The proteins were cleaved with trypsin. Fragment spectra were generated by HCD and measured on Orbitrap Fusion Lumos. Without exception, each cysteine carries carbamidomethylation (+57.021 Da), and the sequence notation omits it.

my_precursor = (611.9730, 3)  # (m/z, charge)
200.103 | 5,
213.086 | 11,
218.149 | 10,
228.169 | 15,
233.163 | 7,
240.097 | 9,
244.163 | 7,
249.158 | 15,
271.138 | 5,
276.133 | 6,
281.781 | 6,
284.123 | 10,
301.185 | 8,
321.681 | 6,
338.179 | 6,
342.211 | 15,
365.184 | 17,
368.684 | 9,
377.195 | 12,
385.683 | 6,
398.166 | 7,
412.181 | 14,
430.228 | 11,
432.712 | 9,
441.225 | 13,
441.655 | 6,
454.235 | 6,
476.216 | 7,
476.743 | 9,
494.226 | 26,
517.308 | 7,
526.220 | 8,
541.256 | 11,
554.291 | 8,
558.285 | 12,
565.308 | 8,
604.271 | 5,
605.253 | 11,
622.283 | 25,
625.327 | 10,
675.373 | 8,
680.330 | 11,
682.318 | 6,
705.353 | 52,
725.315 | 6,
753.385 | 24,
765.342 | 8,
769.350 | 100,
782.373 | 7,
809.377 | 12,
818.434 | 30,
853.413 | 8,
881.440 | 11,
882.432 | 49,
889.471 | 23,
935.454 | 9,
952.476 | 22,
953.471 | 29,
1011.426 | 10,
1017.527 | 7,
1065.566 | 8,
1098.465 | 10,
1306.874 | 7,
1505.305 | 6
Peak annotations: 218.15 is y2 | 365.18 is y3 | 494.23 is y4 | 622.28 is y5 | 769.35 is y6 | 882.43 is y7 | 953.47 is y8 | 228.17 is b2 | 342.21 is b3 | 554.29 is b5 | 625.33 is b6 | 753.39 is b7 | 377.20 is b7^2 | 881.44 is b8 | 441.23 is b8^2 | 952.48 is b9 | 476.74 is b9^2 | 1065.57 is b10 | 301.19 is y3-CH4SO | 430.23 is y4-CH4SO | 476.22 is y4-H2O | 558.29 is y5-CH4SO | 604.27 is y5-H2O | 605.25 is y5-NH3 | 705.35 is y6-CH4SO | 818.43 is y7-CH4SO | 889.47 is y8-CH4SO | 1017.53 is y9-CH4SO | 368.68 is b7-NH3^2 | 432.71 is b8-NH3^2 | 935.45 is b9-NH3 | 200.10 is int. AQ | 213.09 is int. PD | 276.13 is int. FQ | 284.12 is int. PDA | 398.17 is int. NPDA | 412.18 is int. PDAQ
Ranking:
1. VKNPDAQQAIFQEM(+15.99)AK (99%)
Modifications: oxidation on M14; Elemental formula: C79H128N22O26S; Monoisotopic mass: 1832.9091 Da; Matched intensity: 76%; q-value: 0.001; Measured neutral mass: 1832.897 Da